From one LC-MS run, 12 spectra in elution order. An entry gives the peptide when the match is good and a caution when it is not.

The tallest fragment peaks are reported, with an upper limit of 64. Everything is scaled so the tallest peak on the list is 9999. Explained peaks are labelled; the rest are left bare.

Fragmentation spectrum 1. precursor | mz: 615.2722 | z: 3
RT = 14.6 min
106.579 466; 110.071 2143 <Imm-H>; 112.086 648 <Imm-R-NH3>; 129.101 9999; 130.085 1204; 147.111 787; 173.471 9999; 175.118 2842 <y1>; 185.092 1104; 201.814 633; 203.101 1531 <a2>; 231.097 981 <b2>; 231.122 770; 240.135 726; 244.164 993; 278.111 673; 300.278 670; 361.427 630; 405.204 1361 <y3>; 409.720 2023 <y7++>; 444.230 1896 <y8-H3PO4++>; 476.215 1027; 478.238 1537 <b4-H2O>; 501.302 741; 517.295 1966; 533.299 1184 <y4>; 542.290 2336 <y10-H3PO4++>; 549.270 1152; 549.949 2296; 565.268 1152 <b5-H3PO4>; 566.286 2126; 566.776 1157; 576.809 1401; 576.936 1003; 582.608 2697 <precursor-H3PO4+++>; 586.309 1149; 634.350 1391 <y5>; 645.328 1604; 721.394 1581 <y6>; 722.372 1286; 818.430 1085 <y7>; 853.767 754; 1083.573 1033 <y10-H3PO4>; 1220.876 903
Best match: TEKHS[Phospho]PVS[Phospho]PSTKTER (fairly confident, 95%)
Mods: phosphorylation on S5 and phosphorylation on S8 | Error: +1.8 ppm | Intensity explained: 37%

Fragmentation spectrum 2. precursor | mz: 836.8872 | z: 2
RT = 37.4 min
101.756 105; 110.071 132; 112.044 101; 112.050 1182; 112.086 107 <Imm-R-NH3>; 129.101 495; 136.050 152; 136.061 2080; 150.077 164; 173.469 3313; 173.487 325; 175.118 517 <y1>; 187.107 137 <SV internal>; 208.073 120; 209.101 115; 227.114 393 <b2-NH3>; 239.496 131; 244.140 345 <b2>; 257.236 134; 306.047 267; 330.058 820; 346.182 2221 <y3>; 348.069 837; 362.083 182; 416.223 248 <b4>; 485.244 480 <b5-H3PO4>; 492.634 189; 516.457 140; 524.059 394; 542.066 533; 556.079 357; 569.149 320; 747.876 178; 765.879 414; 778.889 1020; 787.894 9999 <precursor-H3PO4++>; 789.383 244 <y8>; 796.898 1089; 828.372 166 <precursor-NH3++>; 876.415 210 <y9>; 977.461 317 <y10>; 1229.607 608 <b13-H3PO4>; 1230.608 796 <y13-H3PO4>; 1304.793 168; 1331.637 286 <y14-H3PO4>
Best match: SRTAS[Phospho]LTSAASVDGNR (confident, 98%)
Mods: phosphorylation on S5 | Error: +1.3 ppm | Intensity explained: 52%

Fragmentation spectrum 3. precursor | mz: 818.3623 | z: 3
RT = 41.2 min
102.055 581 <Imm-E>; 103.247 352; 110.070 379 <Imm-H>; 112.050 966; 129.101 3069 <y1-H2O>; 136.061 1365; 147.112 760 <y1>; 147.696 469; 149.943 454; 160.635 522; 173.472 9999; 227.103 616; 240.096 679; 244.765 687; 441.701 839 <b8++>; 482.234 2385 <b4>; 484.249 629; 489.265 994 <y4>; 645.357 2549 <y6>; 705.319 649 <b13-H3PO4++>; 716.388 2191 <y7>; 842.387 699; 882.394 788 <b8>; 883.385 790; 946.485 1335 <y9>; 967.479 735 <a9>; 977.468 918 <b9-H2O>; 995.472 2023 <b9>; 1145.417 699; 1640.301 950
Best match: KSEHPESSLSS[Phospho]EEETAGVENVK (tentative, 50%) / KSEHPESSLS[Phospho]SEEETAGVENVK (tentative, 40%) / something unlisted (doubtful, 10%)

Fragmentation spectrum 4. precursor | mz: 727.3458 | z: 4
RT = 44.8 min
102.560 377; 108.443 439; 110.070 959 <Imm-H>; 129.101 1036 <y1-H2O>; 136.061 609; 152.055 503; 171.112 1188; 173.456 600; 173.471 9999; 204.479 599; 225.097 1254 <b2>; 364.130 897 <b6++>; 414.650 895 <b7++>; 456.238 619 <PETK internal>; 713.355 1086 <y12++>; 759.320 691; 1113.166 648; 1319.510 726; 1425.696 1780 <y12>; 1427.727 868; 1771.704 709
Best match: SHS[Phospho]PTHTPTPETKPPTEDELQQQIK (tentative, 40%) / SHSPTHT[Phospho]PTPETKPPTEDELQQQIK (doubtful, 10%) / SHSPTHTPT[Phospho]PETKPPTEDELQQQIK (doubtful, 5%) / something unlisted (tentative, 45%)

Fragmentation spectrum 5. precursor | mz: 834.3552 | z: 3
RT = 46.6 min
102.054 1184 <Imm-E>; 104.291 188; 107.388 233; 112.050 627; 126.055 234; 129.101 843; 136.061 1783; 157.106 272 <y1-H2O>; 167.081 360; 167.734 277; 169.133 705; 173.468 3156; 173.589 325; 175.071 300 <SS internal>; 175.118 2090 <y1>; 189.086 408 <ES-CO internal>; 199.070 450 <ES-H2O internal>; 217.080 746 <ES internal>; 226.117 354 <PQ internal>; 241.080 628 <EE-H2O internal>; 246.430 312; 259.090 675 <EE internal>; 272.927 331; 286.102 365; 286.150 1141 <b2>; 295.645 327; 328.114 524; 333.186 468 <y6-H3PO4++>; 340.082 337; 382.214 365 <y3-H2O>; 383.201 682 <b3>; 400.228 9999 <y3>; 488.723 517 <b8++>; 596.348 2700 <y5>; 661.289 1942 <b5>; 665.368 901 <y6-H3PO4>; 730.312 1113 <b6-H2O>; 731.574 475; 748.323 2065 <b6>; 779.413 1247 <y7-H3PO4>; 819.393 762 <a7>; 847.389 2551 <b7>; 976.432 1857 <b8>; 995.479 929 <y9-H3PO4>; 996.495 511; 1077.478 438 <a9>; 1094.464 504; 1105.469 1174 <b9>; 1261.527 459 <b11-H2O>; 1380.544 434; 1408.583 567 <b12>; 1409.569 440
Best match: REPYDSVEESSESENS[Phospho]PVPQR (confident, 99%)
Mods: phosphorylation on S16 | Error: +1.9 ppm | Intensity explained: 75%

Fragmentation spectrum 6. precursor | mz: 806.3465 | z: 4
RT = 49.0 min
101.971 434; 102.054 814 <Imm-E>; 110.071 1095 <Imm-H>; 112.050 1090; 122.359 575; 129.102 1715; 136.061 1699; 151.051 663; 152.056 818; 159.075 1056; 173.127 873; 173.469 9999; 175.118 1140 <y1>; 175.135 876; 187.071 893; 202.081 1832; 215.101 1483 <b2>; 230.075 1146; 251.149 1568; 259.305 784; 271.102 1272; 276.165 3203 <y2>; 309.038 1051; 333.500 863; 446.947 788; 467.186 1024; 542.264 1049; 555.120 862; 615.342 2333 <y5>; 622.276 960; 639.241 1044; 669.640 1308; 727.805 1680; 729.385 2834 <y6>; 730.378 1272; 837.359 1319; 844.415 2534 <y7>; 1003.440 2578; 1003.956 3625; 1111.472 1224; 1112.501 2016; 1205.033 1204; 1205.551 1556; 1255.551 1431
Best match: VDNSSLTGESEPQTRS[Phospho]PDC[Carbamidomethyl]THDNPLETR (doubtful, 35%) / VDNSS[Phospho]LTGESEPQTRSPDC[Carbamidomethyl]THDNPLETR (doubtful, 5%) / VDNS[Phospho]SLTGESEPQTRSPDC[Carbamidomethyl]THDNPLETR (doubtful, 5%) / something unlisted (tentative, 55%)

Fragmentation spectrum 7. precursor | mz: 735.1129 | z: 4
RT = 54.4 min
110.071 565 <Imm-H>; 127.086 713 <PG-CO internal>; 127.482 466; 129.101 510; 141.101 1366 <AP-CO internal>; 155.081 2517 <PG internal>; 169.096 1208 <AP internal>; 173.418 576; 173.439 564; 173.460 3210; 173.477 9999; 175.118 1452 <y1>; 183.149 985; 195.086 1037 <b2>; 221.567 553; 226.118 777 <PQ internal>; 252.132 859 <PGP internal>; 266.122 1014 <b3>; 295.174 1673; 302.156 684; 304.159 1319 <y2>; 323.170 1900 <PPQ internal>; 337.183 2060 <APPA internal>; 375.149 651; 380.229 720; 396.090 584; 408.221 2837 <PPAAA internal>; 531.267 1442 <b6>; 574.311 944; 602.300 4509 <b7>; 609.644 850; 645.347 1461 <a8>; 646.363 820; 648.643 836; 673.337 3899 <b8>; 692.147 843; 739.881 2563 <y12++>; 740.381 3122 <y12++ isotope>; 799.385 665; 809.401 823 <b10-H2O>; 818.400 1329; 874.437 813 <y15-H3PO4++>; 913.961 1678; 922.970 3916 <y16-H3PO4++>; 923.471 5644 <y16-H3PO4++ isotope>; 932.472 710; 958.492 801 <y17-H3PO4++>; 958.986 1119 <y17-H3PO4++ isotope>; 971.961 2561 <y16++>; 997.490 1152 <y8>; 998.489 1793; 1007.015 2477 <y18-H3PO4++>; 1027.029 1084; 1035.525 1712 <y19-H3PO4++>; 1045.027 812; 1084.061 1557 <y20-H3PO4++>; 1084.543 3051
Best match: GHAPPAAAPGPAPLSS[Phospho]PVREPPQLEEER (leaning, 75%) / GHAPPAAAPGPAPLS[Phospho]SPVREPPQLEEER (doubtful, 20%)

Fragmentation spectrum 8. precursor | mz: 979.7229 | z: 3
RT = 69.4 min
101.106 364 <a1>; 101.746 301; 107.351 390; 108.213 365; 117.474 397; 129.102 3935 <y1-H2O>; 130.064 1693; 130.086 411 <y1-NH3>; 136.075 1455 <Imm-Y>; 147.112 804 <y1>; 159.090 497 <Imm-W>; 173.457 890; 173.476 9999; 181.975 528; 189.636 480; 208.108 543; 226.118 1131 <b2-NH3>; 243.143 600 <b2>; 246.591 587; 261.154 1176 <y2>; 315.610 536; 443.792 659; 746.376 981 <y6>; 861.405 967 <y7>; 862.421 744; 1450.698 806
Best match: KNT[Phospho]FTAWSDEES[Phospho]DYEIDDRDVNK (doubtful, 10%) / KNTFTAWS[Phospho]DEES[Phospho]DYEIDDRDVNK (doubtful, 10%) / KNT[Phospho]FTAWS[Phospho]DEESDYEIDDRDVNK (doubtful, 5%) / KNTFTAWSDEES[Phospho]DY[Phospho]EIDDRDVNK (doubtful, 5%) / something unlisted (leaning, 70%)

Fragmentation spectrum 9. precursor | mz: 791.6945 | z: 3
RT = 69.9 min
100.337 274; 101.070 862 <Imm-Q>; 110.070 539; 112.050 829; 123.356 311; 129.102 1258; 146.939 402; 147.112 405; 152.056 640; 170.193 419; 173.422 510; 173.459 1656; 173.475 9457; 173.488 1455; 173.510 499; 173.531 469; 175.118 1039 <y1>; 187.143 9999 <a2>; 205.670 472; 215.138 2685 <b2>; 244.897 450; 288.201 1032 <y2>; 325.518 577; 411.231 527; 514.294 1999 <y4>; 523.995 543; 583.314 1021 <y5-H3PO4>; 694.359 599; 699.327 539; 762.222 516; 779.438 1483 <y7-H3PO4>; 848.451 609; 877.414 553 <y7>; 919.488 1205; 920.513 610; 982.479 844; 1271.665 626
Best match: TLSDVEDQKELAS[Phospho]PVS[Phospho]PELR (fairly confident, 85%) / something unlisted (doubtful, 15%)
Mods: phosphorylation on S13 and phosphorylation on S16 | Error: +2.8 ppm | Intensity explained: 43%

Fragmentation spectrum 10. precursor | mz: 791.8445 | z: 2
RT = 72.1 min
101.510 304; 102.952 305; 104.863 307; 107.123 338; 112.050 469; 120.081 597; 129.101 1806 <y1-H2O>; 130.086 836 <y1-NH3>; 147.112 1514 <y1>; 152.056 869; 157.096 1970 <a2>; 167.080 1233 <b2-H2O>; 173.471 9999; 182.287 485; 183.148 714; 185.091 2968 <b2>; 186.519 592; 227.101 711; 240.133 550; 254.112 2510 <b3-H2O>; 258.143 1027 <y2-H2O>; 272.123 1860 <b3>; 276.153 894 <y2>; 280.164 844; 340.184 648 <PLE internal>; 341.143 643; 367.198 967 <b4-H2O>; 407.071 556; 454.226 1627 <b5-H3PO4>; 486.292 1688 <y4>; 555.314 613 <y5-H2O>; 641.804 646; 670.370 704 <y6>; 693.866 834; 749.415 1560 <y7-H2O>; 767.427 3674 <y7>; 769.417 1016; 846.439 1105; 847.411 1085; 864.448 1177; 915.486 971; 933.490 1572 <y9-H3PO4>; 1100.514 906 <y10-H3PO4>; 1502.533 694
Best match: SPSLS[Phospho]PS[Phospho]PPSPLEK (fairly confident, 95%)
Mods: phosphorylation on S5 and phosphorylation on S7 | Error: +1.0 ppm | Intensity explained: 54%

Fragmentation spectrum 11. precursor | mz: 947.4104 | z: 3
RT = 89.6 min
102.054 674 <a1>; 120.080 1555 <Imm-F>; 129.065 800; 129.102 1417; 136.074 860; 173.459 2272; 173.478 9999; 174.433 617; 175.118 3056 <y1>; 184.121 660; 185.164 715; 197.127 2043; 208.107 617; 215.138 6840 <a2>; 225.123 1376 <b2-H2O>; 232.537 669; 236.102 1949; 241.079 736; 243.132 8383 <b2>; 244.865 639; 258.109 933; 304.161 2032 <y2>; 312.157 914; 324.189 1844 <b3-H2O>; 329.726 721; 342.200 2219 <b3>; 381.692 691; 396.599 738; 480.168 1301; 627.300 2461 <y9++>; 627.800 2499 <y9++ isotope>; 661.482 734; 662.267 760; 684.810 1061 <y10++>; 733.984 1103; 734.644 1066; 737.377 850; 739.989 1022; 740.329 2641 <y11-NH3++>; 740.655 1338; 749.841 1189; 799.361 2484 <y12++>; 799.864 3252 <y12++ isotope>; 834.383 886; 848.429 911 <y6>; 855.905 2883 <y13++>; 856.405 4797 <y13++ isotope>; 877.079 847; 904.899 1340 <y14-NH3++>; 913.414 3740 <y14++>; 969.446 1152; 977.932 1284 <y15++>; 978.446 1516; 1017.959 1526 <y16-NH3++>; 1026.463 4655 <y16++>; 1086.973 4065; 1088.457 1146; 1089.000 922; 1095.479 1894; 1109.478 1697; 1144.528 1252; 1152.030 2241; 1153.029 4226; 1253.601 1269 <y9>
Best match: ELVLS[Phospho]S[Phospho]PEDLTQDFEEMKREER (confident, 99%)
Mods: phosphorylation on S5 and phosphorylation on S6 | Error: +2.4 ppm | Intensity explained: 52%

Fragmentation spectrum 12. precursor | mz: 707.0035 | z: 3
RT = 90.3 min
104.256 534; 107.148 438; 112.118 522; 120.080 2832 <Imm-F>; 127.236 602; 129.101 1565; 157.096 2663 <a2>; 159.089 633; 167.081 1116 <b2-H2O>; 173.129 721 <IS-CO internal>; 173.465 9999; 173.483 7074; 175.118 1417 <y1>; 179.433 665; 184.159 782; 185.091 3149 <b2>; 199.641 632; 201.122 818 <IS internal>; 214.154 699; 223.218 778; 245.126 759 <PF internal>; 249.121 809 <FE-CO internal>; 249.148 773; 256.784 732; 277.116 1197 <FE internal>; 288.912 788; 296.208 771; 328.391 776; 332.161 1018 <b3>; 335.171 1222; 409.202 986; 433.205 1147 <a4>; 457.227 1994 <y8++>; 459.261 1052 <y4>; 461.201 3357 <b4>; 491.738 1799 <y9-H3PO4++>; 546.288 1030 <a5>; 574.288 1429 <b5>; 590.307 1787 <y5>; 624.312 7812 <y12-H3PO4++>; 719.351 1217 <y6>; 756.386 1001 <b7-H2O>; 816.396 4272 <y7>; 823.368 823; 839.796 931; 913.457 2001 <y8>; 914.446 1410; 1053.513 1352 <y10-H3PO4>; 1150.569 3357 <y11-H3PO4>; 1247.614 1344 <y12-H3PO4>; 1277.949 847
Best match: SPFEIISPPAS[Phospho]PPEMVGQR (confident, 99%)
Mods: phosphorylation on S11 | Error: +1.4 ppm | Intensity explained: 60%

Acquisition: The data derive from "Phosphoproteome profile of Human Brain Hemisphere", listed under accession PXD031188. This one is from Homo sapiens. Tissue lysis with protease/phosphatase inhibitors, DTT/iodoacetamide, trypsin digestion, desalting, TiO2 phosphopeptide enrichment; label-free LC-MS/MS on Orbitrap Fusion, MaxQuant analysis. Sample conditions: material: brain, frontal cortex; hemisphere: left; extract: TiO2 phosphopeptide enrichment. Proteins were proteolysed with trypsin. Measured on Orbitrap Fusion (HCD).